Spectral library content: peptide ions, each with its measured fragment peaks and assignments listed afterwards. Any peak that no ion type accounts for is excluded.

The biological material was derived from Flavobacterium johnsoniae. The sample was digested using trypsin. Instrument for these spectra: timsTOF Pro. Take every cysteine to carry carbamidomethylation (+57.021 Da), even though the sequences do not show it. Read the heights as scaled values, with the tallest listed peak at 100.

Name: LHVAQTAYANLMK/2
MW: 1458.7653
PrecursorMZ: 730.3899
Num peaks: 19
223.15 17 a2
251.15 40 b2
350.22 63 b3
421.25 20 b4
505.28 5 y4
521.32 7 a5
535.28 4 b10^2
549.32 18 b5
576.32 11 y5
632.35 6 b6-H2O
650.36 7 b6
739.38 8 y6
911.47 13 y8
1039.53 23 y9
1069.54 5 b10
1110.56 36 y10
1209.63 15 y11
1346.69 36 y12
1459.77 100 precursor
Reliability: confident

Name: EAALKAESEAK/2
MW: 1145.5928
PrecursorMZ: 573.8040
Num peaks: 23
254.11 7 b3-H2O
272.12 10 b3
381.70 4 y7^2
434.23 4 y4
438.25 2 y8^2
513.30 4 b5
545.25 8 y5-H2O
563.27 9 y5
566.32 6 b6-H2O
584.34 12 b6
616.29 12 y6-H2O
634.30 59 y6
695.37 5 b7-H2O
713.39 13 b7
744.39 4 y7-H2O
762.40 57 y7
783.40 3 b8-NH3
800.41 6 b8
875.48 28 y8
929.45 6 b9
946.52 46 y9
1000.50 3 b10
1146.60 100 precursor
Reliability: confident

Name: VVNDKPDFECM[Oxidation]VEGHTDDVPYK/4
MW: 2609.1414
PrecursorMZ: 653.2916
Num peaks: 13
310.17 15 y2
407.23 36 y3
506.30 35 y4
580.77 22 y10^2
685.63 13 y17^3
804.67 82 y20^3
837.39 27 y7
1031.48 12 y9
1044.51 13 b9
1160.54 10 y10
2054.85 100 y17
2297.98 38 y19
2511.08 66 y21
Reliability: confident

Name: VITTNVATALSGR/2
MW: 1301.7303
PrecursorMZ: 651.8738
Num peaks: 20
213.16 9 b2
314.21 3 b3
319.17 4 y3
397.24 11 b4-H2O
416.21 4 internal TTNV
432.26 3 y4
503.29 17 y5
511.29 9 b5-H2O
512.28 3 b5-NH3
593.82 3 y12-NH3^2
600.37 3 a6
604.34 40 y6
628.37 5 b6
675.38 100 y7
774.45 26 y8
888.49 21 y9
989.54 11 y10
990.55 12 y10 13C
1073.56 8 y11-NH3
1090.59 62 y11
Reliability: confident